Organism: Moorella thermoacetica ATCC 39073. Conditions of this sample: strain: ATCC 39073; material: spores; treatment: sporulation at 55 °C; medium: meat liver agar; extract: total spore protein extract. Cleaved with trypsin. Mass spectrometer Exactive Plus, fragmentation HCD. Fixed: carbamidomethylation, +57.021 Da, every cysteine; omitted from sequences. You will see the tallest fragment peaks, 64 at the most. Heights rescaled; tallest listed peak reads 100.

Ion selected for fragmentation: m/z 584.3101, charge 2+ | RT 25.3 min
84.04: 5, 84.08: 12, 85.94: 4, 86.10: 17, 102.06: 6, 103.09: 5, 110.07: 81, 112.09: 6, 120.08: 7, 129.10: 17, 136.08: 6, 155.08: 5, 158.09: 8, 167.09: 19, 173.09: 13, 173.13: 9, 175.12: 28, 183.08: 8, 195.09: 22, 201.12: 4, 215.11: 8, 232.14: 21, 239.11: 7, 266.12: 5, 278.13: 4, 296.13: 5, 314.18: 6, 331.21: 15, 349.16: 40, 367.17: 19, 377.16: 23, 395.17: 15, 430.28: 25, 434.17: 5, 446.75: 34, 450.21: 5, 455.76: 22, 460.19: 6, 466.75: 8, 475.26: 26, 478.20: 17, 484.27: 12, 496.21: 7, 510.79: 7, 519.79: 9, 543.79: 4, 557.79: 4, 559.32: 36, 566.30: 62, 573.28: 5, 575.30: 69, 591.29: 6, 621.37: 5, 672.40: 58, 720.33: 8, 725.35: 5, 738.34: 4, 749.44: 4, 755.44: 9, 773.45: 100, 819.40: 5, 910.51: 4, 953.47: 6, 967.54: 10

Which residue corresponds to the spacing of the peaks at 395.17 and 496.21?
The residue mass of threonine (T) is 101.05, which matches the gap of 101.04.

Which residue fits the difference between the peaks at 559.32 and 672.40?
Observed 113.08, residue mass 113.08, matched to leucine or isoleucine (L/I).

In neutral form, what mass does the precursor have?
Result 1166.606 Da; calc: (m/z − 1.00728) × 2.

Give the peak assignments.
175.12 y1; 232.14 y2; 331.21 y3; 430.28 y4; 559.32 y5; 672.40 y6; 773.45 y7; 910.51 y8; 455.76 y8++; 967.54 y9; 484.27 y9++; 519.79 y10++; 395.17 b4; 496.21 b5; 738.34 b7; 158.09 y1-NH3; 215.11 y2-NH3; 314.18 y3-NH3; 755.44 y7-H2O; 446.75 y8-H2O++; 475.26 y9-H2O++; 510.79 y10-H2O++; 183.08 b2-H2O; 377.16 b4-H2O; 478.20 b5-H2O; 591.29 b6-H2O; 720.33 b7-H2O; 819.40 b8-H2O; 102.06 a1; 173.09 a2; 367.17 a4; 575.30 prec-H2O++; 167.09 int(GH-CO); 195.09 int(GH); 239.11 int(HT); 266.12 int(AGH); 278.13 int(GHT-H2O); 296.13 int(GHT); 84.04 Imm-E-H2O; 86.10 Imm-L/I; 110.07 Imm-H; 112.09 Imm-R-NH3

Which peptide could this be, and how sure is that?
EAGHTLEVVGR
Estimated confidence: 99%

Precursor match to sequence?
The calculated m/z comes out at 584.3095, for an error of +1.1 ppm.